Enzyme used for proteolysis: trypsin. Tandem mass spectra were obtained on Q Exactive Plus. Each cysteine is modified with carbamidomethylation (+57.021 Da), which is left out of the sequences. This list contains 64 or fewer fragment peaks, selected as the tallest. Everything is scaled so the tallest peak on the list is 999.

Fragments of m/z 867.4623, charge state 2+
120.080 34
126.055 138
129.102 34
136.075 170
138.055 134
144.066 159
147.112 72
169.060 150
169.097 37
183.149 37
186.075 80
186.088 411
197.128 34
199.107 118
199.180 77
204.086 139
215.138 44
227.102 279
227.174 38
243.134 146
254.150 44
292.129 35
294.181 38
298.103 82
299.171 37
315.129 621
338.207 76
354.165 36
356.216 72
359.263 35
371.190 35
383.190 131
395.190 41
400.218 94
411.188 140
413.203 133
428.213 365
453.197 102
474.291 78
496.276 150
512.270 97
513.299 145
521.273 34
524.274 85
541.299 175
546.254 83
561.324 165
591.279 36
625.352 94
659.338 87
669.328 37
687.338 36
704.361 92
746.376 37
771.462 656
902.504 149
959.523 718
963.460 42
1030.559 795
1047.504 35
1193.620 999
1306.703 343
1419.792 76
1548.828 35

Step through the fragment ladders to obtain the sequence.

The precursor is at m/z 867.4623, its charge is 2+, and its neutral mass is 1732.910 Da.

y ladder (C-terminus first), start = water + proton (19.018):
y1 147.112: +128.094 = K
y3 359.263: +212.151 = maybe L/I + V; order not shown
y4 474.291: +115.028 = D
y5 561.324: +87.033 = S
y7 771.462: +210.138 = maybe L/I + P; order not shown
y8 902.504: +131.042 = M
y9 959.523: +57.019 = G
y10 1030.559: +71.036 = A
y11 1193.620: +163.061 = Y
y12 1306.703: +113.083 = L/I
y13 1419.792: +113.089 = L/I
y14 1548.828: +129.036 = E
Delta mass, final y ion to intact peptide (MH+): 185.09 = maybe A + N, or G + Q; order not shown

In the b series, reading runs from the N-terminus and begins at a proton (1.007):
b2 186.088: +185.081 = maybe A + N, or G + Q; order not shown
b3 315.129: +129.041 = E
b4 428.213: +113.084 = L/I
b5 541.299: +113.086 = L/I
b6 704.361: +163.062 = Y
b 963.460: +259.099 = maybe C(+57.02) + V, or M + Q; order not shown

Combined: {185.081}ELLYAGM{210.138}SD{212.151}K. These steps give only the mass of each gap. L stands for leucine or isoleucine, which have the same mass.

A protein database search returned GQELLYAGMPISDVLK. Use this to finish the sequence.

Gap 185.081 -> GQ (185.080)
Gap 210.138 -> PI (210.137)
Gap 212.151 -> VL (212.152)
Whole peptide: calculated 1732.907 Da, measured 1732.910.

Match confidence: 0.99
Peaks accounted for: 147.11 is y1, 359.26 is y3, 474.29 is y4, 561.32 is y5, 771.46 is y7, 902.50 is y8, 959.52 is y9, 1030.56 is y10, 1193.62 is y11, 1306.70 is y12, 1419.79 is y13, 1548.83 is y14, 186.09 is b2, 315.13 is b3, 428.21 is b4, 541.30 is b5, 704.36 is b6, 963.46 is b9, 129.10 is y1-H2O, 169.06 is b2-NH3, 298.10 is b3-NH3, 411.19 is b4-NH3, 524.27 is b5-NH3, 687.34 is b6-NH3, 400.22 is a4, 513.30 is a5, 199.18 is internal-LL-CO, 215.14 is internal-EL-CO, 227.17 is internal-LL, 243.13 is internal-EL, 292.13 is internal-YAG, 338.21 is internal-ELL-H2O, 356.22 is internal-ELL, 371.19 is internal-QEL, 413.20 is internal-PISD, 512.27 is internal-PISDV, 625.35 is internal-PISDVL, 136.08 is imm Y